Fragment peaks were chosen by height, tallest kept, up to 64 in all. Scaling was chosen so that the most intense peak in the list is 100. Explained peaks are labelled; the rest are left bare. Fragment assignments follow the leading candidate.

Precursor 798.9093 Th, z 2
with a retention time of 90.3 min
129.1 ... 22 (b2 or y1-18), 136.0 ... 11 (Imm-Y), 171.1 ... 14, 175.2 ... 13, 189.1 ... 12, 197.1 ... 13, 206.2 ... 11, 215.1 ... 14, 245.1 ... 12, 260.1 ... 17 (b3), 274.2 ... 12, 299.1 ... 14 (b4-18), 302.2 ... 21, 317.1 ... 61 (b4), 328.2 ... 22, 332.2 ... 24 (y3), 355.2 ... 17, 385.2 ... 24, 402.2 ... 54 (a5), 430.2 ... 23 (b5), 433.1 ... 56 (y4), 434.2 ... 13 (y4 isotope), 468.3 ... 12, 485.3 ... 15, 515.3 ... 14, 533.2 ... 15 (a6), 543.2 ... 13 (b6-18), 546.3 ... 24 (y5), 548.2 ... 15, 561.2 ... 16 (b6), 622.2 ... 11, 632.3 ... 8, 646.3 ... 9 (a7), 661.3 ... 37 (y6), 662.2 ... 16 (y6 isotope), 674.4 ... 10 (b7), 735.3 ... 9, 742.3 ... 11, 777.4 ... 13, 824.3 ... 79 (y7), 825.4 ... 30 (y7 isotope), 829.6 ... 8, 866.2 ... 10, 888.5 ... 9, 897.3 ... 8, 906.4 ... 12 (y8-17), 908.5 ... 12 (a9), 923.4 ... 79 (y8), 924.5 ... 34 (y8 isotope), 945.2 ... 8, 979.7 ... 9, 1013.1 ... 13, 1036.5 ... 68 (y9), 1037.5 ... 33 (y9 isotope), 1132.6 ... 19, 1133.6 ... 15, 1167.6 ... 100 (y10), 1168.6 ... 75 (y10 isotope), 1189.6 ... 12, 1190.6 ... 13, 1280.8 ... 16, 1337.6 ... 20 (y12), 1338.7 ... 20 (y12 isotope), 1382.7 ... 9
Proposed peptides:
1. GAMGIMLVYDITNAK (confidence 99%)
Mods: none
Mass error: -0.7 ppm
Intensity explained: 69%
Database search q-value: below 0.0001
Order not shown by the fragments: G1-M3, N13-K15

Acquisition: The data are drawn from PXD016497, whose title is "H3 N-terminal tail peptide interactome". The sample originates from Xenopus laevis. The sample: material: egg extract; extract: biotinylated H3.3 N-terminal tail peptide pull-down, streptavidin beads. The peptides result from digestion with trypsin. Acquisition details: instrument Orbitrap Fusion, fragmentation HCD. Expect fragment mass errors of up to 0.5 m/z.